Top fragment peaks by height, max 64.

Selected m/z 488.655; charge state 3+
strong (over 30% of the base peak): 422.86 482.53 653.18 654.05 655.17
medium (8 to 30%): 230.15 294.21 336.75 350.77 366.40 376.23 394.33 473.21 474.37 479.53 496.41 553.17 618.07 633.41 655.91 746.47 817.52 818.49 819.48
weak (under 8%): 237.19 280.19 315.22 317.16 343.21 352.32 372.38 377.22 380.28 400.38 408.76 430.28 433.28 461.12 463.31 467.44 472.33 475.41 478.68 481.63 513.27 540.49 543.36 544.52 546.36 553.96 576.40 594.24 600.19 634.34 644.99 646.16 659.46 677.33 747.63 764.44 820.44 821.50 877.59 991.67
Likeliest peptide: [+229.1629]-K[+229.1629]ISGFPK[+229.1629], fair, 75% or [+229.1629]-K[+229.1629]LSGFPK[+229.1629], speculative, 25%
These differ only by I and L, which have the same mass.
Assignments (top candidate): {"b(1) 2+": 294.21, "b(2) 2+": 350.77, "y(1)": 376.23, "y(1) isotope": 377.22, "b(3) 2+": 394.33, "b(4) 2+": 422.86, "y(2)": 473.21, "y(2) isotope": 474.37, "p-H2O 3+": 482.53, "b(5) 2+": 496.41, "y(4)": 677.33, "y(5)-H2O": 746.47, "y(5)-H2O isotope": 747.63, "y(5)": 764.44, "y(6)": 877.59, "b(5)": 991.67}

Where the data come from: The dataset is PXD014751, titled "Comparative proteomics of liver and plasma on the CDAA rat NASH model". This sample is of Rattus norvegicus origin. Conditions of this sample: strain: Han Wistar (RjHan:WI); time: 12 weeks on diet; diet: CDAA and CSAA animals mixed in one TMT plex. Protein digestion was performed with trypsin. Instrument: Orbitrap Fusion Lumos, CID. Fragment m/z values are accurate only to about 0.5.